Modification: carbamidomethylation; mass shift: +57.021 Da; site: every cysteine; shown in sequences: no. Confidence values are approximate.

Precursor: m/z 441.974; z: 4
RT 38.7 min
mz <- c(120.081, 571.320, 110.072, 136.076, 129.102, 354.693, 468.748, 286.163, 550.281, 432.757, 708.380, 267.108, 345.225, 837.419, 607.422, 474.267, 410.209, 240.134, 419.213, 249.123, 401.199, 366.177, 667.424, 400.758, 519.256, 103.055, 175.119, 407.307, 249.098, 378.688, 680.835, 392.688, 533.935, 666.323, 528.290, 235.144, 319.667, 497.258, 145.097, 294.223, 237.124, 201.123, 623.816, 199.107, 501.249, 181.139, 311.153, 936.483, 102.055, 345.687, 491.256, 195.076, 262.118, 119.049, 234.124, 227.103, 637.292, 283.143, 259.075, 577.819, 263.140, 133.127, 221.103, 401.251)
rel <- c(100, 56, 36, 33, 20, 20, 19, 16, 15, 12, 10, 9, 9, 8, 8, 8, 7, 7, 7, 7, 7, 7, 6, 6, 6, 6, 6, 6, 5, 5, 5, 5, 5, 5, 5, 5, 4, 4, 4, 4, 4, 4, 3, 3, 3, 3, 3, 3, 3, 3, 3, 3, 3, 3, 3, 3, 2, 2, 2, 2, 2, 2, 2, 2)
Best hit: FEKNFYVEHPEVAR (confidence 99%)
Molecular formula: C82H117N21O23
Calculated mass: 1763.8631 Da
Explained intensity: 74%
Protein match: Probable ATP-dependent RNA helicase DDX17 (DDX17, Q92841)
Position in protein: 130-143
Precursor neutral mass: 1763.867 Da
Fragment ions: {"175.119": "y1+ +R", "345.225": "y3+ +VA", "474.267": "y4+ +E", "571.320": "y5+ +P", "286.163": "y5++", "708.380": "y6+ +H", "354.693": "y6++", "837.419": "y7+ +E", "419.213": "y7++", "936.483": "y8+ +V", "468.748": "y8++", "550.281": "y9++ +Y", "623.816": "y10++ +F", "680.835": "y11++ +N", "519.256": "b4+", "666.323": "b5+ +F", "345.687": "y6-H2O++", "410.209": "y7-H2O++", "501.249": "b4-H2O+", "249.123": "a2+", "199.107": "PE-CO internal", "227.103": "PE internal", "234.124": "NF-CO internal", "235.144": "YV-CO internal", "249.098": "EH-H2O internal", "262.118": "NF internal", "263.140": "YV internal", "267.108": "EH internal", "366.177": "VEH internal", "102.055": "Imm-E", "110.072": "Imm-H", "120.081": "Imm-F", "136.076": "Imm-Y"}

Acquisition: In terms of species, the sample is from Homo sapiens. Digested with trypsin. Acquired with HCD fragmentation.